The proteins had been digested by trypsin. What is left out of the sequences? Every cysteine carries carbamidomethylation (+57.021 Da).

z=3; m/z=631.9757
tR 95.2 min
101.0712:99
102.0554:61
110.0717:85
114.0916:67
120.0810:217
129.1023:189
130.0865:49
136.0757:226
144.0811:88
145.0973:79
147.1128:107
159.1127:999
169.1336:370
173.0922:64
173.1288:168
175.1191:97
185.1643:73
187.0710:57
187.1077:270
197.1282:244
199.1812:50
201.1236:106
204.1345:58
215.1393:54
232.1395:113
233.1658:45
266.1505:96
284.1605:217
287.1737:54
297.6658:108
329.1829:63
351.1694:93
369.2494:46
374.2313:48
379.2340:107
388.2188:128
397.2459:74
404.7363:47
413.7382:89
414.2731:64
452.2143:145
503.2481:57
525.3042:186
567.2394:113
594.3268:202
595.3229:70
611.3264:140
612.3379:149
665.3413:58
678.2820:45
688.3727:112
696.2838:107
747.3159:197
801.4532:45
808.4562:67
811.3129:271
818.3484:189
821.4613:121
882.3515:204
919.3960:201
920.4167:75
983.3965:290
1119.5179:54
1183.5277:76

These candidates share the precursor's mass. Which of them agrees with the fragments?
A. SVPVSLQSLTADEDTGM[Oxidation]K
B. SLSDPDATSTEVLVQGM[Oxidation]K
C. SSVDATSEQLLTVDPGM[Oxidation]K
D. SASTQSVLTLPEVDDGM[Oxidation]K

Answer: A

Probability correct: 99%
Peak labels: 101.0712 is immonium Q; 102.0554 is immonium E; 129.1023 is y1-H2O; 130.0865 is y1-NH3; 147.1128 is y1; 159.1127 is a2; 187.1077 is b2; 266.1505 is b3-H2O; 284.1605 is b3; 287.1737 is y3-CH4SO; 329.1829 is internal-SLQ; 351.1694 is y3; 388.2188 is y4-CH4SO; 397.2459 is internal-PVSL; 452.2143 is y4; 503.2481 is y5-CH4SO; 525.3042 is internal-PVSLQ; 567.2394 is y5; 612.3379 is internal-PVSLQS; 678.2820 is y6-H2O; 696.2838 is y6; 747.3159 is y7-CH4SO; 811.3129 is y7; 818.3484 is y8-CH4SO; 882.3515 is y8; 919.3960 is y9-CH4SO; 983.3965 is y9; 1119.5179 is y11-CH4SO